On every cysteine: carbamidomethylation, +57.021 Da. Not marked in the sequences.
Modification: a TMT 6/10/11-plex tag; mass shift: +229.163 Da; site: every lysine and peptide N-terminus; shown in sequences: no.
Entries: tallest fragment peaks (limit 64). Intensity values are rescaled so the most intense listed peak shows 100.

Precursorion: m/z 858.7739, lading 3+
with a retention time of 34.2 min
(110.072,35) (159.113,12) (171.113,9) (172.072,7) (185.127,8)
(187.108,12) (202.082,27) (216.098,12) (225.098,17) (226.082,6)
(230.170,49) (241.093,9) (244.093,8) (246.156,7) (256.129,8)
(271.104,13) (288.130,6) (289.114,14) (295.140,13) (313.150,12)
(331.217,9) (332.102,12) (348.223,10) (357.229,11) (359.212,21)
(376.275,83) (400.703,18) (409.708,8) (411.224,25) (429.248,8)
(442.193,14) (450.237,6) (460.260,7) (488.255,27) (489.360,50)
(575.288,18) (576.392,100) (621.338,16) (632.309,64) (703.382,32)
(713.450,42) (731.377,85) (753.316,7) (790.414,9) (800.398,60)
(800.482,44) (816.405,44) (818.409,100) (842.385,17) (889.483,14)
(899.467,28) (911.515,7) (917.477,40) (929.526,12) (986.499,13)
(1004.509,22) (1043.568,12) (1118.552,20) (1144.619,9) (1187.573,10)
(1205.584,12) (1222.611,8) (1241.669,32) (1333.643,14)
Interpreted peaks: 110.072 [H immonium]; 159.113 [internal VS-CO]; 187.108 [internal VS]; 202.082 [internal SN]; 216.098 [internal SQ]; 225.098 [internal SH]; 226.082 [internal NE-H2O]; 230.170 [cleaved tag]; 244.093 [internal NE]; 271.104 [internal SNS-H2O]; 289.114 [internal SNS]; 295.140 [internal SQP-H2O]; 313.150 [internal SQP]; 331.217 [a1+]; 348.223 [y4-H2O++]; 357.229 [y4++]; 359.212 [b1+]; 376.275 [y1+]; 442.193 [internal PTNE]; 460.260 [a2+]; 488.255 [b2+]; 489.360 [y2+]; 575.288 [b3+]; 576.392 [y3+]; 621.338 [y9++]; 632.309 [b4+]; 703.382 [a5+]; 713.450 [y4+]; 731.377 [b5+]; 790.414 [a6+]; 800.398 [b6-H2O+]; 800.482 [y5+]; 818.409 [b6+]; 889.483 [a7+]; 899.467 [b7-H2O+]; 911.515 [y6-H2O+]; 917.477 [b7+]; 929.526 [y6+]; 986.499 [b8-H2O+]; 1004.509 [b8+]; 1043.568 [y7+]; 1118.552 [b9+]; 1144.619 [y8+]; 1187.573 [b10-H2O+]; 1205.584 [b10+]; 1241.669 [y9+]; 1333.643 [b11+]
Candidate sequences:
1) EESGVSVSNSQPTNESHSIK [99%]
Elemental formula: C101[13C]8H178N28[15N]2O41
Mass error: +0.9 ppm
Source protein: Equilibrative nucleoside transporter 1 (SLC29A1, Q99808)
Order not shown by the fragments: none

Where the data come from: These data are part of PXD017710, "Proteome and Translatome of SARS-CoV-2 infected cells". The sample was obtained from Homo sapiens. Conditions of this sample: run type: fraction series; material: cells; fraction: 2. Cleaved with trypsin. The instrument in this experiment was Q Exactive HF; ions were fragmented by HCD.